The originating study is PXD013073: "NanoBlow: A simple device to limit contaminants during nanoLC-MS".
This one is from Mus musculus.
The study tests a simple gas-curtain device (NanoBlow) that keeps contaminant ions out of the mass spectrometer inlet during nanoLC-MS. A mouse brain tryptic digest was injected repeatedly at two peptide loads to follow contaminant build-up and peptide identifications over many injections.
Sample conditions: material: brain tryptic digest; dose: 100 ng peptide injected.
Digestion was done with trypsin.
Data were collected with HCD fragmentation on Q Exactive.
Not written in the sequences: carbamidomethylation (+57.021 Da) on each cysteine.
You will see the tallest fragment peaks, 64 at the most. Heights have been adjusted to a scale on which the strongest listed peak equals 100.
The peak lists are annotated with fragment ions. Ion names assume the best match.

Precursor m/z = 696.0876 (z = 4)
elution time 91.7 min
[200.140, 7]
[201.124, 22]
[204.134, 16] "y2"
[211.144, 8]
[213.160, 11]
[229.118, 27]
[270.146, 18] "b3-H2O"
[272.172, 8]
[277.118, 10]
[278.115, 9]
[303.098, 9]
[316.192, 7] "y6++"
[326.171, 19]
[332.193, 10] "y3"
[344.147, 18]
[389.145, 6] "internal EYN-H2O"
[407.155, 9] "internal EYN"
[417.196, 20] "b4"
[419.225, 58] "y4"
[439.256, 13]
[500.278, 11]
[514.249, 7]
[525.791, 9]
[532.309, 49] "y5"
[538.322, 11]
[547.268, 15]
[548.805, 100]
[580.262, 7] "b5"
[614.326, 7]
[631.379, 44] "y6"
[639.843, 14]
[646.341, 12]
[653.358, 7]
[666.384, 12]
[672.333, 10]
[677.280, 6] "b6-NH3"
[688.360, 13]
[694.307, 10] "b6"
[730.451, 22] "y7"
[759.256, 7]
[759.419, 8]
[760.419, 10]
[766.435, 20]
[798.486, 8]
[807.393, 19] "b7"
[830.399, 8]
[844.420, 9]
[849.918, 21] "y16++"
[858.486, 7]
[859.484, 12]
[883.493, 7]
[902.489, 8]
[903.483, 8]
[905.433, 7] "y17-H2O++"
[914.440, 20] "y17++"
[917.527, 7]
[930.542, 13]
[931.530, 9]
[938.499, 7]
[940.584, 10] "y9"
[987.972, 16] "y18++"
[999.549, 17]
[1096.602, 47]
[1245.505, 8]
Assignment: STVEYNIFEGMECHGSPLVVISQGK
Assignment confidence: 99%
Mods: only the fixed ones
Molecular formula: C121H189N31O40S2
Monoisotopic mass: 2780.3150 Da
Intensity explained: 38%
Cleavages seen: 13 of 24
Protein match: Dihydropyrimidinase-related protein 1 (Crmp1, P97427)
Residues: 427-451
Precursor neutral mass: 2780.321 Da